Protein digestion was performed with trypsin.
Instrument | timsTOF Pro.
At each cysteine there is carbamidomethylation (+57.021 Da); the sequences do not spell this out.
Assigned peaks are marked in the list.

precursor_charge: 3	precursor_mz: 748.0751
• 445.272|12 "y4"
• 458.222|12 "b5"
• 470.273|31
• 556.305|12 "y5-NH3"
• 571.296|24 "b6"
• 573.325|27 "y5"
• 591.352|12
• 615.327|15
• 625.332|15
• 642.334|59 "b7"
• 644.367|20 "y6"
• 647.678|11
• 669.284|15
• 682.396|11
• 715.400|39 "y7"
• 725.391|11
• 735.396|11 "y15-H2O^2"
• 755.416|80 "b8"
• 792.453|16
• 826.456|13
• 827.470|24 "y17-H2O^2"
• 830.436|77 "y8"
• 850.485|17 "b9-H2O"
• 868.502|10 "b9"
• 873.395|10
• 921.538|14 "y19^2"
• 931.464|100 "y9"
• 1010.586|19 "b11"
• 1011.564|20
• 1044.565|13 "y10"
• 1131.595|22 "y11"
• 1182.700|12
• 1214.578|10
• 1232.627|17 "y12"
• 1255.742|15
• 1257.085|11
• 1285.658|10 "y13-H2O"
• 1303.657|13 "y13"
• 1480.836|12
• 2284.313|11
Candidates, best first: {"LAESGLAIIAATSLTDAAQQAVK": "very strong, 99%"}
Modified residues: none
Formula: C97H168N26O34
Monoisotopic mass: 2241.2216 Da
Bonds covered: 16 of 22